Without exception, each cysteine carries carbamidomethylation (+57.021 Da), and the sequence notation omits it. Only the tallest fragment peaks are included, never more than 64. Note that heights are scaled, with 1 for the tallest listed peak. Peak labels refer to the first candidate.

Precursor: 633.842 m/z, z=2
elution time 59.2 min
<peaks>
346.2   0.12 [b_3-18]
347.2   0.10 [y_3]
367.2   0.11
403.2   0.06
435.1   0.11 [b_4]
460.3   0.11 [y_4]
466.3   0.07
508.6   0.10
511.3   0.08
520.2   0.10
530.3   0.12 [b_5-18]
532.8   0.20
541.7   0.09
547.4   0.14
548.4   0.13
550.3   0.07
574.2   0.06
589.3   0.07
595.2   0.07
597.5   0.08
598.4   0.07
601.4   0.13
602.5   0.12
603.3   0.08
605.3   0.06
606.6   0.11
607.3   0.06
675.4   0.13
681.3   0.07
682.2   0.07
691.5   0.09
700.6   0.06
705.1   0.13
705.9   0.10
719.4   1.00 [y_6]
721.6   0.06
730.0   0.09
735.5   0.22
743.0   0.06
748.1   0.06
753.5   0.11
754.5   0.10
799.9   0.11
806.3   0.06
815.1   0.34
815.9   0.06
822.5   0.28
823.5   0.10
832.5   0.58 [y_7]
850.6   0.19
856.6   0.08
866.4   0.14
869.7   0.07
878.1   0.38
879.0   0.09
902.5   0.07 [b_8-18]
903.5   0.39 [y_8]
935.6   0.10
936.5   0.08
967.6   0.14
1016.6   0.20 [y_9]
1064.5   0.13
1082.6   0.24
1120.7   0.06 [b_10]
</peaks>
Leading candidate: YSLALVCLEAK, probability 0.99
Elemental formula: C57H95N13O17S
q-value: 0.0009
Residues whose order the peaks leave open: Y1-S2, V6-C7, E9-A10

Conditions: Enzyme used for proteolysis: trypsin. The fragment scans are low resolution (about ±0.5 m/z).